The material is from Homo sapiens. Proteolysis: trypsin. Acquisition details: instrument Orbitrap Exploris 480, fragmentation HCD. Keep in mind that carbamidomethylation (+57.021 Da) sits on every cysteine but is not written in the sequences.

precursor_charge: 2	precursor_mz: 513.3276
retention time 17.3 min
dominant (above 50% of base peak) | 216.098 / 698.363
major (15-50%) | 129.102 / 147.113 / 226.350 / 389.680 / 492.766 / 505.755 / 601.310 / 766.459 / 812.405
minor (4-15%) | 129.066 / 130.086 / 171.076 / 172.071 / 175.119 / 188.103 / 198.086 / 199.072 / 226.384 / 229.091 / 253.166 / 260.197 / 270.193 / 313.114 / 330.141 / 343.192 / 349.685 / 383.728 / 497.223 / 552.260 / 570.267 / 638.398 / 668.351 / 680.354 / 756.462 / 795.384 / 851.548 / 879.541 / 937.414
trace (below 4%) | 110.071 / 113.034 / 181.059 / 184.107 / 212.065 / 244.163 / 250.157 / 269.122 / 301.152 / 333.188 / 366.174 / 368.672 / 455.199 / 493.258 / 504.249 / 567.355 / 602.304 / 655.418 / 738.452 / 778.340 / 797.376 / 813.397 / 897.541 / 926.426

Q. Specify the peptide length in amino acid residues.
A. 9 residues in total.

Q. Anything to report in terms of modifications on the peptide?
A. No, none.

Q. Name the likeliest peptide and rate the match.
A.
1. LRPVTAQLK, firm, 98%

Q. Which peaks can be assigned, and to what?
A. 147.113 = y1, 260.197 = y2, 756.462 = y7, 270.193 = b2, 567.355 = b5, 638.398 = b6, 766.459 = b7, 383.728 = b7^2, 879.541 = b8, 129.102 = y1-18, 130.086 = y1-17, 738.452 = y7-18, 253.166 = b2-17, 851.548 = a8

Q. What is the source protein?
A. Dedicator of cytokinesis protein 6 (DOCK6, Q96HP0), residues 489 to 497.